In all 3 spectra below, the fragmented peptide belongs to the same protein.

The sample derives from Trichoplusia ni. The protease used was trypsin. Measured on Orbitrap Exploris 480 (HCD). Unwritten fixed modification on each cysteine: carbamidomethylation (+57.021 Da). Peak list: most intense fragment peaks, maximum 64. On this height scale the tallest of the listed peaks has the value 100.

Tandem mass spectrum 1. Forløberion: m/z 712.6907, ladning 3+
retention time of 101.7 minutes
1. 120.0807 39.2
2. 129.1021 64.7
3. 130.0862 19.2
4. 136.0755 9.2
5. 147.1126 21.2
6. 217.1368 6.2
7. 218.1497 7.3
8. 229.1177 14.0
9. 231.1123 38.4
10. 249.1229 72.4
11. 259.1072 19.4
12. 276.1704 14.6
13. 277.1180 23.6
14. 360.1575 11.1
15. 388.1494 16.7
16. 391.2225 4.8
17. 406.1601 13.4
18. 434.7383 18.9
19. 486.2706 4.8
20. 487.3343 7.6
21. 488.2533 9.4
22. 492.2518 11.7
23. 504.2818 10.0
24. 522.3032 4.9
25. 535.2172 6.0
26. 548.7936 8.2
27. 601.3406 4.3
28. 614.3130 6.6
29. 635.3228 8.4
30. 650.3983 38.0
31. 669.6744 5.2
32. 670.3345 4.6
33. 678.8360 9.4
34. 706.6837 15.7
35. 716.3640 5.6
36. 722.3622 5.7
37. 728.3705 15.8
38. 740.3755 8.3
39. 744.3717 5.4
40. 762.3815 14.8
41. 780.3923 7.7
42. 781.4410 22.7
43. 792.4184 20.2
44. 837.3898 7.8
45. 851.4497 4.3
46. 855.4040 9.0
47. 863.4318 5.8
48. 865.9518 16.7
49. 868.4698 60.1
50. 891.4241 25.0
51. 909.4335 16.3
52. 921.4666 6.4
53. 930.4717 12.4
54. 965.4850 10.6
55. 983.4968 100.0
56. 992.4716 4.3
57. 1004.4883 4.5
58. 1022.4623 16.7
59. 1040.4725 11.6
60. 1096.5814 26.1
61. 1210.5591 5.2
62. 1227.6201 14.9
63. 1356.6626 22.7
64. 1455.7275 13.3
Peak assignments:
120.0807,immonium F
129.1021,y1-H2O
130.0862,y1-NH3
136.0755,immonium Y
147.1126,y1
218.1497,y2
229.1177,int(VE)
249.1229,a2
259.1072,b2-H2O
276.1704,int(FK)
277.1180,b2
360.1575,int(VEM)
388.1494,b3-H2O
391.2225,y6²⁺
406.1601,b3
434.7383,y7²⁺
487.3343,y4
488.2533,int(KVEM)
492.2518,y8²⁺
504.2818,int(EFKV)
535.2172,b4-H2O
548.7936,y9²⁺
614.3130,y10²⁺
650.3983,y5
669.6744,y16³⁺
678.8360,y11²⁺
706.6837,precursor-H2O³⁺
728.3705,y12²⁺
762.3815,b6-H2O
780.3923,b6
781.4410,y6
792.4184,y13²⁺
851.4497,y7-NH3
865.9518,y14²⁺
868.4698,y7
891.4241,b7-H2O
909.4335,b7
921.4666,y15-H2O²⁺
930.4717,y15²⁺
965.4850,y8-H2O
983.4968,y8
1022.4623,b8-H2O
1040.4725,b8
1096.5814,y9
1227.6201,y10
1356.6626,y11
1455.7275,y12
Suggested sequence: EFEFKVEMIDSMYRLAK [99%]

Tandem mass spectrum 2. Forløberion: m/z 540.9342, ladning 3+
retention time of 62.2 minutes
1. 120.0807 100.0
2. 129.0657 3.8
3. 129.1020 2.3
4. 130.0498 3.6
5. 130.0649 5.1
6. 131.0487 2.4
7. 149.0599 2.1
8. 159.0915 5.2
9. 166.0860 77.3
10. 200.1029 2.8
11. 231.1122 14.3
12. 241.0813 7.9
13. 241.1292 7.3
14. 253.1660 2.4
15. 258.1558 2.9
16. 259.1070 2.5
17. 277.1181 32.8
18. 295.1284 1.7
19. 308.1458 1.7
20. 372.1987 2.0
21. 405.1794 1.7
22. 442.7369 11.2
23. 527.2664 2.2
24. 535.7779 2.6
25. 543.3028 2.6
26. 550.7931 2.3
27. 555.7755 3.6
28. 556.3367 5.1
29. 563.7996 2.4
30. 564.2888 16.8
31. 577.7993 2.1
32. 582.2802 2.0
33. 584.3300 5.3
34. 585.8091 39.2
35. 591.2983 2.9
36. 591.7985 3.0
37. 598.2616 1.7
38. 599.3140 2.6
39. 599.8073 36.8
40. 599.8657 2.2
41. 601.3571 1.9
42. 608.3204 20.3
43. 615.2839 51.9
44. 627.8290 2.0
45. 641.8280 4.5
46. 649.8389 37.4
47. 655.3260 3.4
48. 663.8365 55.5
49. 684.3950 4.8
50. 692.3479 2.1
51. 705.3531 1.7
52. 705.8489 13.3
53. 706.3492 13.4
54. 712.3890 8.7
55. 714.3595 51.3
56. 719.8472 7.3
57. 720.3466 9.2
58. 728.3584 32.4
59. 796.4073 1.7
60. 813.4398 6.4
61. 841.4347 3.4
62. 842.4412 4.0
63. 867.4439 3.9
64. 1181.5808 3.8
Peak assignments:
120.0807,immonium F
129.0657,int(GA)
159.0915,immonium W
166.0860,y1
200.1029,int(AQ)
241.1292,b2-NH3
258.1558,b2
277.1181,y2-H2O
295.1284,y2
308.1458,b5²⁺
372.1987,b3
405.1794,y3-H2O
442.7369,b7²⁺
527.2664,b8-NH3²⁺
535.7779,b8²⁺
555.7755,b9-NH3²⁺
564.2888,b9²⁺
591.2983,b10-NH3²⁺
591.7985,b10-NH3²⁺ M+1
598.2616,b5-NH3
599.8073,b10²⁺
615.2839,b5
655.3260,b11-NH3²⁺
663.8365,b11²⁺
719.8472,b12-NH3²⁺
720.3466,b12-NH3²⁺ M+1
867.4439,b7-NH3
1181.5808,b10-NH3
Suggested sequence: TRNQDIRWGAQEF [99%]

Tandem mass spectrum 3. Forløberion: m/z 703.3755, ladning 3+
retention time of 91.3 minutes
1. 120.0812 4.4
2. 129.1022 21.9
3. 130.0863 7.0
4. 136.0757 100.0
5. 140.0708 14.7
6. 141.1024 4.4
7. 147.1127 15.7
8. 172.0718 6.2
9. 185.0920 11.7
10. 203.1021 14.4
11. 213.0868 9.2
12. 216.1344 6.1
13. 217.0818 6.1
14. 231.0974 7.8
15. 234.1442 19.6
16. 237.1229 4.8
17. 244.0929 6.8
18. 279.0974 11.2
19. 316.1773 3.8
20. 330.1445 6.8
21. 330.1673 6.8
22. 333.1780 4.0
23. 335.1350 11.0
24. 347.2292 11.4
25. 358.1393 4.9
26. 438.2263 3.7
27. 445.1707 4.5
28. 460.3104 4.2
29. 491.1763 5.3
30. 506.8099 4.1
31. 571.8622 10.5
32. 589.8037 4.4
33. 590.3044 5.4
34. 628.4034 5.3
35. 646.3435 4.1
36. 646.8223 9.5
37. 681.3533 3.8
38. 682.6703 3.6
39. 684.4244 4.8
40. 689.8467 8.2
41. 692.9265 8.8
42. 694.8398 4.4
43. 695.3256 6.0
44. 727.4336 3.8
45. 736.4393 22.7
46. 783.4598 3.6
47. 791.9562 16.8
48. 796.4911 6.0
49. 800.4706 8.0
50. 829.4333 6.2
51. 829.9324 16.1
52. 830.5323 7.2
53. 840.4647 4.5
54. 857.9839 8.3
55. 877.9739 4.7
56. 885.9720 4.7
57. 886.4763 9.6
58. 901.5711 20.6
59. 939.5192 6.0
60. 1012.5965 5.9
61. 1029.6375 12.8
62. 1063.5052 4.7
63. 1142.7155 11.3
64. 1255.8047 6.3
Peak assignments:
129.1022,y1-H2O
130.0863,y1-NH3
136.0757,immonium Y
147.1127,y1
203.1021,a2
213.0868,b2-H2O
216.1344,y2-H2O
217.0818,int(SE)
231.0974,b2
234.1442,y2
244.0929,int(DQ)
279.0974,int(YD)
330.1673,int(SEL)
347.2292,y3
460.3104,y4
491.1763,b4-H2O
506.8099,y9-NH3²⁺
571.8622,y10²⁺
628.4034,y11²⁺
684.4244,y6-H2O
692.9265,y12²⁺
694.8398,b12-H2O²⁺
695.3256,b12-NH3²⁺
727.4336,y13-H2O²⁺
736.4393,y13²⁺
791.9562,y14-NH3²⁺
800.4706,y14²⁺
830.5323,y7
857.9839,y15²⁺
901.5711,y8
939.5192,y16²⁺
1012.5965,y9-NH3
1029.6375,y9
1142.7155,y10
1255.8047,y11
Suggested sequence: ETYDQSELLQAKLEILSK [99%]

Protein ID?
Eukaryotic translation initiation factor 3 subunit E (LOC113502235, A0A7E5WFR3).

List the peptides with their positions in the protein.
ETYDQSELLQAKLEILSK (32-49), EFEFKVEMIDSMYRLAK (125-141), TRNQDIRWGAQEF (433-445).

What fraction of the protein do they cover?
Residues covered: 48; residues in the protein: 445; coverage: 11%.